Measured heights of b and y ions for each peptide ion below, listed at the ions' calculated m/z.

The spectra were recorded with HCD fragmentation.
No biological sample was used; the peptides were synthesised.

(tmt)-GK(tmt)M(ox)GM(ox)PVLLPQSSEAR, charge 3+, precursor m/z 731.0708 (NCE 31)
• 774.374/999 [y7]
• 709.419/805 [b9(2+)]
• 246.156/389 [y2]
• 498.275/389 [b5(2+)]
• 1196.663/389 [y11]
• 652.877/333 [b8(2+)]
• 1000.542/333 [y9]
• 596.335/278 [b7(2+)]
• 887.458/278 [y8]
• 387.691/194 [y7(2+)]
• 175.119/139 [y1]
• 424.757/55 [b4(2+)]
• 549.263/55 [y5]
• 973.528/55 [b14(2+)]
• 1099.611/55 [y10]
• 322.728/28 [b2(2+)]
• 396.246/28 [b3(2+)]
• 444.233/28 [y8(2+)]
• 598.835/28 [y11(2+)]
• 995.542/28 [b5]

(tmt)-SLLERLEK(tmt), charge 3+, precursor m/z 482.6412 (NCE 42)
• 430.286/999 [b2]
• 543.370/909 [b3]
• 505.318/809 [y2]
• 376.276/649 [y1]
• 618.402/639 [y3]
• 317.202/440 [b1]
• 672.413/440 [b4]
• 387.755/400 [y4(2+)]
• 414.761/320 [b5(2+)]
• 535.824/180 [b7(2+)]
• 565.361/130 [y7(2+)]
• 452.277/80 [y5(2+)]

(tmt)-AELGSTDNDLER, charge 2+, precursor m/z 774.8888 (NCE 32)
• 417.246/999 [y3]
• 646.315/979 [y5]
• 903.462/799 [b7]
• 1132.532/799 [b9]
• 175.119/659 [y1]
• 430.250/659 [b2]
• 1006.444/390 [y9]
• 1119.528/360 [y10]
• 543.334/340 [b3]
• 301.207/330 [b1]
• 1374.659/330 [b11]
• 1248.570/240 [y11]
• 687.387/220 [b5]
• 600.355/190 [b4]
• 788.435/130 [b6]
• 1245.616/130 [b10]
• 1017.505/100 [b8]
• 949.422/90 [y8]
• 532.273/70 [y4]
• 304.162/60 [y2]
• 761.342/60 [y6]
• 862.390/60 [y7]

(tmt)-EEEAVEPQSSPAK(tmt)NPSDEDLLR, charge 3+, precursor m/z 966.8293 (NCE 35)
• 916.446/999 [b6]
• 401.287/518 [y3]
• 787.404/518 [b5]
• 688.335/481 [b4]
• 992.021/462 [y16(2+)]
• 645.357/426 [y5]
• 175.119/351 [y1]
• 792.433/333 [y12(2+)]
• 944.468/333 [y8]
• 617.298/314 [b3]
• 359.213/204 [b1]
• 488.255/185 [b2]
• 978.010/185 [b14(2+)]
• 1058.511/166 [y9]
• 920.988/148 [b13(2+)]
• 1249.600/148 [b19(2+)]
• 1127.566/130 [b17(2+)]
• 516.314/111 [y4]
• 835.949/111 [y13(2+)]
• 1141.557/111 [b8]
• 1583.859/111 [y12]
• 879.465/92 [y14(2+)]
• 1056.542/92 [y17(2+)]
• 1362.684/74 [b21(2+)]
• 288.203/55 [y2]
• 708.388/55 [y10(2+)]
• 760.384/55 [y6]
• 1270.638/55 [y21(2+)]
• 1315.621/55 [b10]
• 847.416/37 [y7]
• 1106.076/37 [y18(2+)]
• 1206.116/37 [y20(2+)]
• 1228.589/37 [b9]
• 1415.769/37 [y10]
• 943.495/19 [y15(2+)]
• 1013.499/19 [b7]
• 1026.536/19 [b15(2+)]
• 1192.087/19 [b18(2+)]
• 1306.142/19 [b20(2+)]
• 1486.806/19 [y11]
• 1670.891/19 [y13]
• 1757.923/19 [y14]
• 1983.034/19 [y16]